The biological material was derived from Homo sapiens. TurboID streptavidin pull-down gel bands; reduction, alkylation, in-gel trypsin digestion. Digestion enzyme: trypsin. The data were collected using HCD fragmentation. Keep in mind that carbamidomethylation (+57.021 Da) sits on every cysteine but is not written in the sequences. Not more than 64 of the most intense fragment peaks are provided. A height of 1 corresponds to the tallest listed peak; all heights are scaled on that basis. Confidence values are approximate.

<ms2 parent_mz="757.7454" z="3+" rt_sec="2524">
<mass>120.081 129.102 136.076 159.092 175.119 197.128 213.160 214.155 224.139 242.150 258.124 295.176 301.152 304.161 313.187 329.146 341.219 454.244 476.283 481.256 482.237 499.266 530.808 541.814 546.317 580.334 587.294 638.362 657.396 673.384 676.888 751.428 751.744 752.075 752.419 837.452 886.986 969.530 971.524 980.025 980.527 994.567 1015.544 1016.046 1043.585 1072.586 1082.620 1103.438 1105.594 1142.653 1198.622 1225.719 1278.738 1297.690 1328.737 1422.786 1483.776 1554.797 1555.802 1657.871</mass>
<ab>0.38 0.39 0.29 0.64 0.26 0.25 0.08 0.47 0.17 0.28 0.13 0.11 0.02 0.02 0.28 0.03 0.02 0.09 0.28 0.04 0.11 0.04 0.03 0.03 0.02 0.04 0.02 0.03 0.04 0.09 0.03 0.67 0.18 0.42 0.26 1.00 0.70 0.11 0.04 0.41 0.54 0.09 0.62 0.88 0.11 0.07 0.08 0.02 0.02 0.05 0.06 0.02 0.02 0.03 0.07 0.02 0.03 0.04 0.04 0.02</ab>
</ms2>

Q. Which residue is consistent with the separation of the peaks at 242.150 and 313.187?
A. The residue mass of alanine (A) is 71.037, which matches the gap of 71.037.

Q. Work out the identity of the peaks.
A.
175.119 → y(1) +R
476.283 → y(4) +STL
530.808 → y(9)^2
673.384 → y(11)^2 +WV
751.428 → y(13)^2 +GV
837.452 → y(15)^2 +GD
886.986 → y(16)^2 +V
980.025 → y(17)^2 +W
1015.544 → y(18)^2 +A
242.150 → b(2) +QL
313.187 → b(3) +A
499.266 → b(4) +W
1043.585 → y(9)-NH3
1142.653 → y(10)-NH3
1328.737 → y(11)-NH3
224.139 → b(2)-H2O
295.176 → b(3)-H2O
481.256 → b(4)-H2O
482.237 → b(4)-NH3
214.155 → a(2)
751.744 → precursor-H2O^3
752.075 → precursor-NH3^3
258.124 → int(AW)
329.146 → int(VGDG)
159.092 → imm. W
980.527 → y(17)^2 iso1
1016.046 → y(18)^2 iso1

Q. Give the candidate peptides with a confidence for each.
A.
* QLAWVGDGVWVSIRLDSTLR | 0.99

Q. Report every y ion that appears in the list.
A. y1, y4, y9, y11, y13, y15, y16, y17 and y18.

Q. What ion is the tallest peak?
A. Ion y(15)^2 is the peak at m/z 837.452: the last 15 residues (GDGVWVSIRLDSTLR), charge 2+.

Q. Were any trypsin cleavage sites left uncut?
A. Missed sites: 1, after R14.